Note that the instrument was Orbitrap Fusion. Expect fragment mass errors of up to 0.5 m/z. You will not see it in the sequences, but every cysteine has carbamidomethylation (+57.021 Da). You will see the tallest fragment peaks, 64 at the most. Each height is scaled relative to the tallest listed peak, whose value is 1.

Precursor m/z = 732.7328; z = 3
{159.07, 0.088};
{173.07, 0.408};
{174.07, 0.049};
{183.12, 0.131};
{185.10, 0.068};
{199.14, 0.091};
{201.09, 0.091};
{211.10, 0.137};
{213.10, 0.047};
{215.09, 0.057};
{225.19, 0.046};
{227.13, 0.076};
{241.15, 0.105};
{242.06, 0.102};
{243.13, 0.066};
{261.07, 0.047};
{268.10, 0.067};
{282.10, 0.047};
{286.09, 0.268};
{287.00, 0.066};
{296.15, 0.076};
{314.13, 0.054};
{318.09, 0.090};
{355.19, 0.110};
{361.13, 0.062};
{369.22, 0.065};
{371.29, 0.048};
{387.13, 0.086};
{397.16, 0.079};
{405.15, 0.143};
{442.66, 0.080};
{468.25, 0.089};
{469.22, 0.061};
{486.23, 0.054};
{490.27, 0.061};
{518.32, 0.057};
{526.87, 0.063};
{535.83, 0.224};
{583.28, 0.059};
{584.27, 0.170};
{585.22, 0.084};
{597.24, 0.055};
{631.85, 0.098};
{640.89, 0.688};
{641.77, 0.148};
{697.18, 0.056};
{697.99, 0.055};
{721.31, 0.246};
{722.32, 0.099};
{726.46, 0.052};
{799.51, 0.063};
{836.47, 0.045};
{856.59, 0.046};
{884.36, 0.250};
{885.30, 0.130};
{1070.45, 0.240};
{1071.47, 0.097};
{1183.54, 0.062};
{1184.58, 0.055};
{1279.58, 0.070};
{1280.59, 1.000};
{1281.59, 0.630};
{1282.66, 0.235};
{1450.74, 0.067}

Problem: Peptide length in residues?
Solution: Residue count: 19.

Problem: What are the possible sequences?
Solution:
1. TALLSLFGIPLWYHSQSPR[Label:13C(6)15N(4)] | 99%

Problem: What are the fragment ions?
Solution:
- 159.07: immonium W
- 173.07: b2
- 185.10: y1
- 268.10: b3-H2O
- 282.10: y2
- 286.09: b3
- 361.13: y6(2+)
- 369.22: y3
- 371.29: a4
- 442.66: y7(2+)
- 468.25: b5-H2O
- 486.23: b5
- 535.83: y8(2+)
- 583.28: y9-H2O(2+)
- 584.27: y5
- 585.22: y5 13C
- 631.85: y10-H2O(2+) or y16-H2O(3+)
- 640.89: y10(2+)
- 697.18: y11(2+)
- 721.31: y6
- 722.32: y6 13C
- 799.51: y13(2+)
- 884.36: y7
- 885.30: y7 13C
- 1070.45: y8
- 1071.47: y8 13C
- 1183.54: y9
- 1184.58: y9 13C
- 1280.59: y10
- 1281.59: y10 13C
- 1450.74: y12

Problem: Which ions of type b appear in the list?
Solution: b2, b3 and b5.

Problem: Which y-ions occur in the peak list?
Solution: y1, y2, y3, y5, y6, y7, y8, y9, y10, y11, y12 and y13.

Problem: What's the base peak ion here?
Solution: m/z 1280.59 is due to y10, that is, the last 10 residues (PLWYHSQSPR), charge 1+.

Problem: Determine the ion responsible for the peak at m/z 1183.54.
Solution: m/z 1183.54 is due to y9, that is, the last 9 residues (LWYHSQSPR), charge 1+.